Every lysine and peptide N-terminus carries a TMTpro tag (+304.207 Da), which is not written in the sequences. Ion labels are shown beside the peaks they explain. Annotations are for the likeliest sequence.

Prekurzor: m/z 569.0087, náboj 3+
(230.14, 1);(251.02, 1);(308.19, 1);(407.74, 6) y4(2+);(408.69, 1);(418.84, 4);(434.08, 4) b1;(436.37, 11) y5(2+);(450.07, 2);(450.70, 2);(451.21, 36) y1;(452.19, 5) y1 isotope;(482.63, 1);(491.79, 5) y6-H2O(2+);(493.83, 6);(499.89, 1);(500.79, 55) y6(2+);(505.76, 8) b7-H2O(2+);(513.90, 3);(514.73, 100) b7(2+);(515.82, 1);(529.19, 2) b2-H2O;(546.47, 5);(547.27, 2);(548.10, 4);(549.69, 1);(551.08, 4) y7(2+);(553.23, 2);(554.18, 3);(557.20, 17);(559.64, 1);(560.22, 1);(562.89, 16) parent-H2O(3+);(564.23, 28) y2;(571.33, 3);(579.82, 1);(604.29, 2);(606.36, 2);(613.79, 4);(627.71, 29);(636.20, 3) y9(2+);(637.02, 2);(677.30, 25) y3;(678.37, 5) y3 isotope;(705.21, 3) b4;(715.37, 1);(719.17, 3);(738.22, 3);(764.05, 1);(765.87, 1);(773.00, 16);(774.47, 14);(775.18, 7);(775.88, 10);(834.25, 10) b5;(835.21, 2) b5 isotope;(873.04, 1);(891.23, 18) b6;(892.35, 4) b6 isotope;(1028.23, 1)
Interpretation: ELGTEGHLIK
Est. probability: 99%
PTMs: only the fixed ones
Elemental formula: C64[13C]14H131N15[15N]4O22
Monoisotopic mass: 1704.0067 Da
Precursor error: -1.4 ppm
Residues whose order the peaks leave open: L2-G3

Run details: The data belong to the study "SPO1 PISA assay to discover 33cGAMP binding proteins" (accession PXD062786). This sample is of Bacillus phage SPO1 origin. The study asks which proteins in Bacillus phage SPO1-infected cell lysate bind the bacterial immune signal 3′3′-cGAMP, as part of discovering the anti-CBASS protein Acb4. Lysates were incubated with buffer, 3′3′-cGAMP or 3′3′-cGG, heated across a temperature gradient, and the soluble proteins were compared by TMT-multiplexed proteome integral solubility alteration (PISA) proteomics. Sample details: material: phage-infected cell lysate; extract: soluble protein after heat treatment (PISA); multiplexed conditions: buffer control, 3′3′-cGAMP 200 µM, 3′3′-cGG 200 µM; heat gradient 48–58 °C. Digestion: trypsin. Acquisition: CID on Orbitrap Eclipse. Fragments were measured at unit resolution, so match them within 0.5 m/z.